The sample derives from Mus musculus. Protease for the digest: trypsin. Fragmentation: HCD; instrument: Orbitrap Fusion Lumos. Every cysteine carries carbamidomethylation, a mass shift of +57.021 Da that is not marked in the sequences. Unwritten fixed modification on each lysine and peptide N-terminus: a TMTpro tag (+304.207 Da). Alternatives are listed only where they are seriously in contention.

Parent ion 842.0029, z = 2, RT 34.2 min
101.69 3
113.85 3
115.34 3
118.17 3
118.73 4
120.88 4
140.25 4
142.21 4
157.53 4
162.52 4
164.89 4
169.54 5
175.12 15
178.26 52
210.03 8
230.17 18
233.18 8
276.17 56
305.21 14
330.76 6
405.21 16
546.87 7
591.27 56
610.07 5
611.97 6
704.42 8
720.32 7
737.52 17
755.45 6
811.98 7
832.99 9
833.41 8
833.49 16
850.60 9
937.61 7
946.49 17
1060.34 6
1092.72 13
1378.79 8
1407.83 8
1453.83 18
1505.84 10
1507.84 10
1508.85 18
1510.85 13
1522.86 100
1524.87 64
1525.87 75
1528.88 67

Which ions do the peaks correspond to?
- y1 +R, 175.12
- y2 +T, 276.17
- y3 +E, 405.21
- y5 +GE, 591.27
- y6 +E, 720.32
- y7 +L, 833.41
- y8 +L, 946.49
- b1 +K, 737.52
- b2 +L, 850.60
- b4 +LE, 1092.72
- b4^2+, 546.87
- b7 +GEE, 1407.83
- b7^2+, 704.42
- p-H2O^2+, 832.99
- p-NH3^2+, 833.49
- intact tag, 305.21

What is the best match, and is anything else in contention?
{"KLLEGEETR": "99%"}

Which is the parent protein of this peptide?
Alpha-internexin (Ina, P46660), residues 398 to 406; the same sequence is also encoded elsewhere (other genes: 2).